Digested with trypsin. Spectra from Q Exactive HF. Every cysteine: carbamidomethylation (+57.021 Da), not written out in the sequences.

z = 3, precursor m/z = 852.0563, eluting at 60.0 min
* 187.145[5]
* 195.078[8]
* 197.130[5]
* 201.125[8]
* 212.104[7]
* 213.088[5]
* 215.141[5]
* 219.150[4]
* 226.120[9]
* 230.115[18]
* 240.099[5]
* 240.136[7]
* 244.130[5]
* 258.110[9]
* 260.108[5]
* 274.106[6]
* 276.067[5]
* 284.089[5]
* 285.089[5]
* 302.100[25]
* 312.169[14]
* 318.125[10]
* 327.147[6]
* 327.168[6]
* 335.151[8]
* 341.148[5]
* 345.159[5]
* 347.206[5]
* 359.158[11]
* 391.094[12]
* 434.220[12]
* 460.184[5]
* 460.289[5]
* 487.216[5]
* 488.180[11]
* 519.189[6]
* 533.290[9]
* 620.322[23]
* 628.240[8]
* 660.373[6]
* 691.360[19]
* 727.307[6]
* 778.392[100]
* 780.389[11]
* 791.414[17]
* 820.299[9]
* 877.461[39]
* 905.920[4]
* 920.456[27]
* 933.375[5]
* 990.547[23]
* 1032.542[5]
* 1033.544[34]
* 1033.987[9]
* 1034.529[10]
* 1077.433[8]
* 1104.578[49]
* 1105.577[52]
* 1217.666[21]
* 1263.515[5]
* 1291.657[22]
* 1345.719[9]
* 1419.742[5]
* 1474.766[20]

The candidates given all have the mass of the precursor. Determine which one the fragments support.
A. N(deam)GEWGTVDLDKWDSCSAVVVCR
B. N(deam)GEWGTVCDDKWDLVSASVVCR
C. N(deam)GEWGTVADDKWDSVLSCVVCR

(B)

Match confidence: 95%
Marked peaks: 201.125 = internal TV, 244.130 = internal DK, 260.108 = internal VC, 274.106 = a_3, 276.067 = internal CD, 284.089 = b_3-H2O, 302.100 = b_3, 318.125 = y_2-NH3, 327.147 = internal WGT-H2O, 335.151 = y_2, 345.159 = internal WGT, 359.158 = internal DDK, 391.094 = internal CDD, 434.220 = y_3, 460.184 = a_4, 488.180 = b_4, 519.189 = internal CDDK, 533.290 = y_4, 620.322 = y_5, 628.240 = b_6-H2O, 691.360 = y_6, 727.307 = b_7-H2O, 778.392 = y_7, 877.461 = y_8, 990.547 = y_9, 1033.987 = y_18^2+, 1105.577 = y_10, 1291.657 = y_11, 1419.742 = y_12